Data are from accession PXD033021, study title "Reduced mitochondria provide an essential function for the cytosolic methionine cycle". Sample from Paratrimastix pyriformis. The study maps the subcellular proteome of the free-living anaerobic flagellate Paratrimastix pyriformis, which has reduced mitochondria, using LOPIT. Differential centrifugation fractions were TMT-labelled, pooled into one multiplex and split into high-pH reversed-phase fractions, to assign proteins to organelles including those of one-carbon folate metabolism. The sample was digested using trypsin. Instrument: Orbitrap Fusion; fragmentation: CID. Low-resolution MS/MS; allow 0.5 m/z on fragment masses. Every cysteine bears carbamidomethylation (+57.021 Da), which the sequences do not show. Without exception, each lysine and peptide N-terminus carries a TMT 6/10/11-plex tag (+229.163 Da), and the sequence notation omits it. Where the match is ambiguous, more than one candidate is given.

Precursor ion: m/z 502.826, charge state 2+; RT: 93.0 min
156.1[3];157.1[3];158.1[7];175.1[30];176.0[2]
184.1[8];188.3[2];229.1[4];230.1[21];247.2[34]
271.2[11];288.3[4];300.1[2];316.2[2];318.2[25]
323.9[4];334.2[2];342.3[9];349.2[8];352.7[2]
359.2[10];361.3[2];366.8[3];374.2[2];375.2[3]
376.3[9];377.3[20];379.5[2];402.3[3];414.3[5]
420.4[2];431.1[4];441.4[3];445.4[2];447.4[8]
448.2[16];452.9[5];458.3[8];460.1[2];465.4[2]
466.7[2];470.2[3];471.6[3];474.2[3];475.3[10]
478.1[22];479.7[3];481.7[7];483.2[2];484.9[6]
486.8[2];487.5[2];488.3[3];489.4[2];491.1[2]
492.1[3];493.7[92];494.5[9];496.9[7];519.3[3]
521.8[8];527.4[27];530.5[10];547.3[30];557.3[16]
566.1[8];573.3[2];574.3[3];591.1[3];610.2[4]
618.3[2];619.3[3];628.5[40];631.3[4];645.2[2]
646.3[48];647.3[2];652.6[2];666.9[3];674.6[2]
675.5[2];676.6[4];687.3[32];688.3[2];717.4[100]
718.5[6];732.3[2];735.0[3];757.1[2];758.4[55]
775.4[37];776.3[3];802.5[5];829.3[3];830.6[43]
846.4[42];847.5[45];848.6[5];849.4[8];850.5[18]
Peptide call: FAVVAIR
Estimated probability: 50%
Competing matches: FAVVALR, probability 50%
The I/L forms fit the peaks equally well.
Neutral mass: 1003.637 Da
Matched peaks (top candidate): b5 717.4, precursor-H2O^2+ 493.7, b4 646.3, b6 830.6, y6 628.5, y1 175.1, b3 547.3, b1 377.3, b2 448.2, y5 557.3, y2-NH3 271.2, y3 359.2, y3-NH3 342.3, a1 349.2, y4 458.3, y1-NH3 158.1, b5 13C 718.5, y2 288.3, a3 519.3, y1-H2O 157.1, b4 13C 647.3, a2 420.4